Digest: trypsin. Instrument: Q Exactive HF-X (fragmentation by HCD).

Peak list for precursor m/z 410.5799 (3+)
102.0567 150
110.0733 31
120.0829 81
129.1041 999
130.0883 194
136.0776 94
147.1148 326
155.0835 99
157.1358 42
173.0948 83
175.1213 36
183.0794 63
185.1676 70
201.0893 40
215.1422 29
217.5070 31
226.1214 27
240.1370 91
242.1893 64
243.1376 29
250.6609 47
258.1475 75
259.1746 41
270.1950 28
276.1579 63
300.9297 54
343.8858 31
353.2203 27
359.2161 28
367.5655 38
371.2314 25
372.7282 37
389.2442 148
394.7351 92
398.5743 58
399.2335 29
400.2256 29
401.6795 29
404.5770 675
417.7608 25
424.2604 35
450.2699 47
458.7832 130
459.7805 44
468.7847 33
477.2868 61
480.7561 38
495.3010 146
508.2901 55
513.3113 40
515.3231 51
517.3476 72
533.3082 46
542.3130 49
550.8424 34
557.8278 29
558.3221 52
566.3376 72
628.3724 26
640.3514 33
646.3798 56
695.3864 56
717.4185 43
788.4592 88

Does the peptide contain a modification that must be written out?
None to report.

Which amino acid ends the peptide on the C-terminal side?
Lysine [K].

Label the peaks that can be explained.
147.1148: y1 +K | 276.1579: y2 +E | 389.2442: y3 +L | 517.3476: y4 +K | 259.1746: y4^2 | 646.3798: y5 +E | 717.4185: y6 +A | 359.2161: y6^2 | 788.4592: y7 +A | 394.7351: y7^2 | 458.7832: y8^2 +K | 515.3231: y9^2 +L | 343.8858: y9^3 | 550.8424: y10^2 +A | 367.5655: y10^3 | 201.0893: b2 +EA | 513.3113: b5 +LKA | 542.3130: b10^2 | 129.1041: y1-18 | 130.0883: y1-17 | 258.1475: y2-18 | 371.2314: y3-18 | 250.6609: y4-17^2 | 628.3724: y5-18 | 450.2699: y8-17^2 | 183.0794: b2-18 | 424.2604: b4-18 | 495.3010: b5-18 | 566.3376: b6-18 | 695.3864: b7-18 | 468.7847: b9-18^2 | 533.3082: b10-18^2 | 102.0567: a1 | 173.0948: a2 | 404.5770: parent-18^3 | 215.1422: internal LE-28 | 242.1893: internal LK | 243.1376: internal LE | 400.2256: internal KAAE

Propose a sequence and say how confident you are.
EALKAAEKLEK
How sure: 0.99